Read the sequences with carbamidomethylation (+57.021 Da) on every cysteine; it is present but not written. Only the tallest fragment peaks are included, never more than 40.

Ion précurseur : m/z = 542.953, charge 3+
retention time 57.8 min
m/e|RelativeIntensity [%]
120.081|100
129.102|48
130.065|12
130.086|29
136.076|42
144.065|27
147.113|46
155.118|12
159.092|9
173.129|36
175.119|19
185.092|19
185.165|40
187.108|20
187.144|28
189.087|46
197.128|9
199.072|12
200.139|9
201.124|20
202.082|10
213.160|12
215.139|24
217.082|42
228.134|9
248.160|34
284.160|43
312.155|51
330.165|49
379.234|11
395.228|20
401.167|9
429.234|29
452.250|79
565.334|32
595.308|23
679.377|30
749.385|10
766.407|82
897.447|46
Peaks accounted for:
147.113 → y1+ +K
248.160 → y2+ +T
395.228 → y3+ +F
452.250 → y4+ +G
565.334 → y5+ +L
679.377 → y6+ +N
766.407 → y7+ +S
897.447 → y8+ +M
217.082 → b2+ +DT
330.165 → b3+ +I
429.234 → b4+ +V
129.102 → y1-H2O+
130.086 → y1-NH3+
749.385 → y7-NH3+
199.072 → b2-H2O+
312.155 → b3-H2O+
189.087 → a2+
173.129 → internal VT-CO
185.165 → internal IV-CO
187.144 → internal TI-CO
197.128 → internal TI-H2O
200.139 → internal NL-CO
201.124 → internal VT
202.082 → internal SN
213.160 → internal IV
215.139 → internal TI
228.134 → internal NL
120.081 → immonium F
Peptide candidates:
1) DTIVTTVMSNLGFTK 99%
Calculated mass: 1625.8335 Da | Intensity explained: 80% | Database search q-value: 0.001 | Stretches of unproven order: D1-T2, T5-V7

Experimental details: Enzyme used for proteolysis: trypsin. MS/MS on Q Exactive, fragmentation by HCD.